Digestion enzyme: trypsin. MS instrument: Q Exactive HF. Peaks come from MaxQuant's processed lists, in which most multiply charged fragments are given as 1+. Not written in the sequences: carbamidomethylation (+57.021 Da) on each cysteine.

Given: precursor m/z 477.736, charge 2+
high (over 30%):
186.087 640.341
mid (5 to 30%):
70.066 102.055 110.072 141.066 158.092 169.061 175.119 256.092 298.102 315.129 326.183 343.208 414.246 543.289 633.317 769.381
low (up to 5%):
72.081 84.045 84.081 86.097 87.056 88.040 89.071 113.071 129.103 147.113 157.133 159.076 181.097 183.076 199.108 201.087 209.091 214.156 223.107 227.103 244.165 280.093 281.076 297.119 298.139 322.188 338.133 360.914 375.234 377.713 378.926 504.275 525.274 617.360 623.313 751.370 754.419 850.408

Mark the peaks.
[(175.119, "y1 +R"), (343.208, "y3 +PA"), (414.246, "y4 +A"), (543.289, "y5 +E"), (640.341, "y6 +P"), (769.381, "y7 +E"), (186.087, "b2 +NA"), (315.129, "b3 +E"), (326.183, "y3-NH3"), (525.274, "y5-H2O"), (623.313, "y6-NH3"), (751.370, "y7-H2O"), (169.061, "b2-NH3"), (297.119, "b3-H2O"), (298.102, "b3-NH3"), (87.056, "a1"), (158.092, "a2"), (183.076, "internal AE-H2O"), (199.108, "internal EP-CO"), (201.087, "internal AE"), (209.091, "internal EP-H2O"), (227.103, "internal EP"), (298.139, "internal AEP"), (70.066, "P immonium"), (84.045, "E-H2O immonium"), (102.055, "E immonium")]

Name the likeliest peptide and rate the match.
NAEPEAPAR
Chance of being right: 0.99

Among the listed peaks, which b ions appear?
b2 and b3.

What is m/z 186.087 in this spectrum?
The peak at m/z 186.087 is the ion b2, which here means the first 2 residues (NA), charge 1+.

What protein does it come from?
Hyaluronan/mRNA-binding protein domain-containing protein (BJF96_g4464, A0A2J8E6J3), residues 39 to 47.